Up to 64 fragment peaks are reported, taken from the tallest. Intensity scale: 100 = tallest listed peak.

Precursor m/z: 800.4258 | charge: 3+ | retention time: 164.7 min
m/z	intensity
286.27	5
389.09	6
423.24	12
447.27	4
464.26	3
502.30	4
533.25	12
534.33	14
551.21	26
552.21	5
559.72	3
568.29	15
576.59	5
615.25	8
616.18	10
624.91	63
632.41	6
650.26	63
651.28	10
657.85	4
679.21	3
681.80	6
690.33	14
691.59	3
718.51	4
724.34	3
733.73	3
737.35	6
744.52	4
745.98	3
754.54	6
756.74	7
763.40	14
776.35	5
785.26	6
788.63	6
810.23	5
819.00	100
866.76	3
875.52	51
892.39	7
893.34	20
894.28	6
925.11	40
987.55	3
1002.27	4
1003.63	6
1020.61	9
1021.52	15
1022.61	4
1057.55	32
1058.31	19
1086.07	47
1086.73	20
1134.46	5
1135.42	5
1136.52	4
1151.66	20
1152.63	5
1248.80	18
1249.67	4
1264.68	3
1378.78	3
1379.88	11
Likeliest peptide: (+229.16)-AYSVSGVQNIMQELVQHGPL [0.99]
Calculated monoisotopic mass: 2398.2518 Da
Backbone bonds with an ion: 12 of 19
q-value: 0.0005
From protein: Cathepsin B (PAPYR_4682, A0ABQ8UM78)
Location: 237-256
Organism: Paratrimastix pyriformis
Neutral mass: 2398.256 Da
Peptide ends: one end was not made by the enzyme
Order not shown by the fragments: A1-Y2, S3-S5, G6-V7, L14-Q16, P19-L20
Marked peaks: 286.27: y(3) +GPL, 423.24: y(4) +H, 763.40: y(7) +LVQ, 892.39: y(8) +E, 1020.61: y(9) +Q, 1151.66: y(10) +M, 1264.68: y(11) +I, 1378.78: y(12) +N, 464.26: b(2) +(+229.16)-AY, 737.35: b(5) +SVS, 893.34: b(7) +GV, 1021.52: b(8) +Q, 1135.42: b(9) +N, 1248.80: b(10) +I, 624.91: b(10) 2+, 1379.88: b(11) +M, 819.00: b(13) 2+ +QE, 1057.55: b(17) 2+, 1086.07: b(18) 2+ +G, 776.35: b(6)-H2O, 533.25: b(3)-H2O or y(5)-H2O, 534.33: y(5)-NH3 or b(3)-NH3, 551.21: y(5) or b(3), 650.26: y(6) or b(4), 690.33: b(11) 2+ or y(12) 2+, 875.52: y(16) 2+ or b(14) 2+, 925.11: y(17) 2+ or b(15) 2+, 894.28: b(7) 13C, 1022.61: b(8) 13C, 1136.52: b(9) 13C, 1152.63: y(10) 13C, 1249.67: b(10) 13C

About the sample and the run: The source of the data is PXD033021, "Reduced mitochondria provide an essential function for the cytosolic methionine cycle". This sample is of Paratrimastix pyriformis origin. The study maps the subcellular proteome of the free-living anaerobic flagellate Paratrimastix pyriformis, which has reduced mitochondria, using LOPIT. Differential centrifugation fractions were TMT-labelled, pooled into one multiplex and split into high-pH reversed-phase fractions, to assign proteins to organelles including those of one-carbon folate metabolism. Proteolysis was carried out with trypsin. Measured on Orbitrap Fusion (CID). Fragment tolerance: 0.5 m/z.